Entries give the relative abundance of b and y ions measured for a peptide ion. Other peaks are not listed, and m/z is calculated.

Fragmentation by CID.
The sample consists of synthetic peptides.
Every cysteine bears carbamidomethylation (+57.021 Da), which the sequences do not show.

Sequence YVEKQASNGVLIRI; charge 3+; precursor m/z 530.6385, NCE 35
257.689	9	y4++
263.139	18	b2+
288.203	7	y2+
307.223	4	y5++
335.734	7	y6++
392.182	7	b3+
401.287	39	y3+
403.706	4	b7++
436.272	5	y8++
460.727	11	b8++
471.790	7	y9++
489.238	16	b9++
514.371	100	y4+
520.277	4	b4+
538.772	25	b10++
595.314	27	b11++
599.867	9	y11++
613.440	11	y5+
648.335	4	b5+
651.856	4	b12++
664.388	89	y12++
670.461	14	y6+
713.922	7	y13++
719.372	5	b6+
729.907	39	b13++
784.504	4	y7+
806.404	5	b7+
871.536	4	y8+
977.469	11	b9+
1076.537	4	b10+

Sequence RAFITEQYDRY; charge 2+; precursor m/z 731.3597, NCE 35
338.182	47	y2+
375.214	4	b3+
437.190	3	y6++
453.209	2	y3+
488.298	10	b4+
589.346	7	b5+
616.273	3	y4+
640.823	29	b10++
718.388	18	b6+
744.331	22	y5+
846.447	17	b7+
873.374	4	y6+
974.421	11	y7+
1009.510	12	b8+
1087.505	5	y8+
1124.537	100	b9+
1234.574	10	y9+
1305.611	14	y10+

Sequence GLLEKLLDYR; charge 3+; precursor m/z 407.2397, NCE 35
171.113	12	b2+
284.197	5	b3+
338.182	6	y2+
384.255	4	b7++
453.209	6	y3+
468.761	14	y7++
525.303	100	y8++
566.293	2	y4+
654.419	1	b6+

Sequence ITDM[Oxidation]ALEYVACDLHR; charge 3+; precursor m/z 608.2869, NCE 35
213.135	1	y3++
215.139	4	b2+
312.178	2	y2+
386.182	2	y6++
425.262	1	y3+
435.716	1	y7++
477.201	3	b4+
517.248	4	y8++
540.289	2	y4+
548.238	3	b5+
581.769	5	y9++
638.311	6	y10++
673.830	9	y11++
700.320	4	y5+
747.347	14	y12++
771.357	8	y6+
790.365	4	b7+
804.861	100	y13++
824.871	2	b14++
855.385	52	y14++
870.425	2	y7+
953.428	3	b8+